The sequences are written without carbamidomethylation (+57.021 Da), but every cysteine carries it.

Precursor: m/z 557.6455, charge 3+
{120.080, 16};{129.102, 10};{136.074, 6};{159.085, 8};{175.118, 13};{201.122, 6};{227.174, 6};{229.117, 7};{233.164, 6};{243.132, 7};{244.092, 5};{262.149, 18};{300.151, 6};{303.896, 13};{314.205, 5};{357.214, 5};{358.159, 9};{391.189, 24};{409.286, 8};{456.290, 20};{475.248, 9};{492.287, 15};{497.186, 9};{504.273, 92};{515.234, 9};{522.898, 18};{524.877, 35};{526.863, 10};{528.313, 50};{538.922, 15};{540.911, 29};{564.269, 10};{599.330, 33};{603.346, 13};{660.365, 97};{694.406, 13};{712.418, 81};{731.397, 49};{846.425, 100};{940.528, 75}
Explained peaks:
mz,ion
175.118,y1
262.149,y2
391.189,y3
504.273,y4
603.346,y5
660.365,y6
731.397,y7
846.425,y8
357.214,b3
599.330,b5
712.418,b6
940.528,b8
694.406,b6-H2O
201.122,int LD-CO
227.174,int LI
229.117,int LD
243.132,int LE
244.092,int DAG
300.151,int IDA
358.159,int DLE
ID: KLDLELIDAGVLESR [99%]
Modified residues: none
Formula: C73H127N19O25
Calculated monoisotopic mass: 1669.9251 Da
Bonds covered: 11 of 14
Neutral mass: 1669.915 Da
Order taken from the database: K1-D3, L4-E5

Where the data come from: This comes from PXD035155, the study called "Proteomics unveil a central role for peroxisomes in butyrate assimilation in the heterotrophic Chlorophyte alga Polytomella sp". Species of origin: Polytomella sp. SAG 198.80. Experimental condition: strain: SAG 198.80; material: cells; medium: HAP medium with acetate (1 gC/L); time: exponential growth phase. The enzyme used for digestion was trypsin. Run on Q Exactive HF.